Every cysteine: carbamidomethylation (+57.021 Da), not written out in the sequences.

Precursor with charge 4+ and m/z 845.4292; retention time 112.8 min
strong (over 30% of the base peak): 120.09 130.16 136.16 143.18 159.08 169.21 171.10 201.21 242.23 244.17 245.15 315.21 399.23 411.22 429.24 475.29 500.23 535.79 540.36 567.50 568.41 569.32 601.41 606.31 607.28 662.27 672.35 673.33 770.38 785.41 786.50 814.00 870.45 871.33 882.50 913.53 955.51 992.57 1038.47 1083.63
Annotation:
imm. Y	136.16
a2	143.18
imm. W	159.08
b2	171.10
a3	242.23
b4	399.23
y4	475.29
b6	569.32
y5	606.31
y7	870.45
b11 or y9	1083.63
Likeliest peptide: AVVEGLEGTLNVPVSDTVNWTNNVTYMLQSK [60%]; another sequence or form [40%]
Neutral mass: 3377.688 Da

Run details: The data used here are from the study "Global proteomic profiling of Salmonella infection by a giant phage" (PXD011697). Cells pelleted, boiled in SDS buffer, separated on 12% SDS-PAGE, each lane cut into six slices, reduced (TCEP), alkylated (iodoacetamide), trypsin digested in gel; HPLC-ESI-MS/MS on Orbitrap Fusion Lumos. Conditions of this sample: organism: Salmonella enterica serovar Typhimurium; material: cells; medium: M9CA medium with glucose. Digestion was done with trypsin. Tandem mass spectra were obtained on Orbitrap Fusion Lumos. Fragment m/z values are accurate only to about 0.5.